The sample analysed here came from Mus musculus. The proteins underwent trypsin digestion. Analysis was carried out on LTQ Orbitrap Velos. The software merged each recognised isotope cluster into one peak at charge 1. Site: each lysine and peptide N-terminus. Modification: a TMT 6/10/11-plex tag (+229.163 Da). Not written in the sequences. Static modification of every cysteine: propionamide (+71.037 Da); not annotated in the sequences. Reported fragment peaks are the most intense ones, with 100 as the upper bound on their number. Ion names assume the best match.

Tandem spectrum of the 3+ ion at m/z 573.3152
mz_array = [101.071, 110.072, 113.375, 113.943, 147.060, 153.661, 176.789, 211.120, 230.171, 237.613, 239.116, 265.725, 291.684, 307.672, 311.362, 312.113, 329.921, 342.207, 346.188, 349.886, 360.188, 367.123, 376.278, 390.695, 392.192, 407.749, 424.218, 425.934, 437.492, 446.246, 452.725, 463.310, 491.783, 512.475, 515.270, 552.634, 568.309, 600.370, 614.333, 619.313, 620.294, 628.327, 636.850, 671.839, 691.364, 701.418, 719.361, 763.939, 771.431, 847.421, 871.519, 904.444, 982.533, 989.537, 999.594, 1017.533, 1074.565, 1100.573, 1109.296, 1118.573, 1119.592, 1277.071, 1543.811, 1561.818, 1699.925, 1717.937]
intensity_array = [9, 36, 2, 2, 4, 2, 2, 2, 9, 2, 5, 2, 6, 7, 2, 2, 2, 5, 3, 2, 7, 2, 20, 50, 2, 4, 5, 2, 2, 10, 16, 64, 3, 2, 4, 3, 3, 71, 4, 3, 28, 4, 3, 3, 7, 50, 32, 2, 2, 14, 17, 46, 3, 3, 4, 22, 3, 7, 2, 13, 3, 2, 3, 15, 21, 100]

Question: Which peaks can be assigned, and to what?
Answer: y1 (376.278) | y2 (463.310) | y3 (600.370) | y4 (701.418) | y5 2+ (407.749) | y6 (871.519) | y7 (999.594) | y9 2+ (636.850) | b2 (446.246) | b3 (620.294) | b4 (719.361) | b5 (847.421) | b6 (904.444) | b7 (1017.533) | b8 (1118.573) | b9 2+ (628.327) | b10 2+ (671.839) | y3-H2O 2+ (291.684) | y4-H2O 2+ (342.207) | y7-NH3 2+ (491.783) | b8-H2O (1100.573) | b9-H2O 2+ (619.313) | a4 (691.364) | a7 (989.537) | parent (1717.937) | internal TH-CO (211.120) | internal TH (239.116) | Imm-Q (101.071) | Imm-H (110.072) | whole tag (230.171)

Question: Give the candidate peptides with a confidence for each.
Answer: TDCVQGLTHSK
Confidence: confident
Also possible: none close

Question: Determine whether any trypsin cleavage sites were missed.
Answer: Zero missed sites.